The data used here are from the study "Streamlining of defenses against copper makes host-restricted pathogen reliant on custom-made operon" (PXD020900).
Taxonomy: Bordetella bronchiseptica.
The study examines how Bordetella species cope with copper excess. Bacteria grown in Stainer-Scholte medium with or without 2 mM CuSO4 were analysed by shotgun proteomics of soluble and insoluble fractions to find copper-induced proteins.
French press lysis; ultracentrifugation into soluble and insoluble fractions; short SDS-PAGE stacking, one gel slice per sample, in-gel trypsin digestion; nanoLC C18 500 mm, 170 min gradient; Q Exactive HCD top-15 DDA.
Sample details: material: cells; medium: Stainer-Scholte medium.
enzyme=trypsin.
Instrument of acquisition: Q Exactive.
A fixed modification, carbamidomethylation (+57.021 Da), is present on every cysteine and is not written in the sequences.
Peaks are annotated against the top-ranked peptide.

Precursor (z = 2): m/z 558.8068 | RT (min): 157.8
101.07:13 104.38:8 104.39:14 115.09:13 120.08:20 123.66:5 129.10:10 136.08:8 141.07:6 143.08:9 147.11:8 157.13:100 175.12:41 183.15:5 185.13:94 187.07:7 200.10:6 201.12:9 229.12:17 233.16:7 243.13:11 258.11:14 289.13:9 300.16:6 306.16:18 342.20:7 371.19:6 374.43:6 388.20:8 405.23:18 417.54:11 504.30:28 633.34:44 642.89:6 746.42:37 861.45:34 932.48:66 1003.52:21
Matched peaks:
175.12 → y1
306.16 → y2
405.23 → y3
504.30 → y4
633.34 → y5
746.42 → y6
861.45 → y7
932.48 → y8
1003.52 → y9
185.13 → b2
371.19 → b4
289.13 → y2-NH3
388.20 → y3-NH3
157.13 → a2
115.09 → internal AA-CO
143.08 → internal AA
187.07 → internal AD
201.12 → internal DL-CO
229.12 → internal DL
243.13 → internal LE
258.11 → internal AAD
300.16 → internal ADL
342.20 → internal LEV
Likeliest peptide: LAADLEVVMR
Est. probability: 0.99
PTMs: none; Elemental formula: C48H85N13O15S; Precursor mass error: -1.6 ppm; Matched intensity: 82%; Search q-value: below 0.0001; Protein: Phospho-2-dehydro-3-deoxyheptonate aldolase (L490_1727, A0ABR4RCA8); Position in protein: 83-92; Observed mass: 1115.599 Da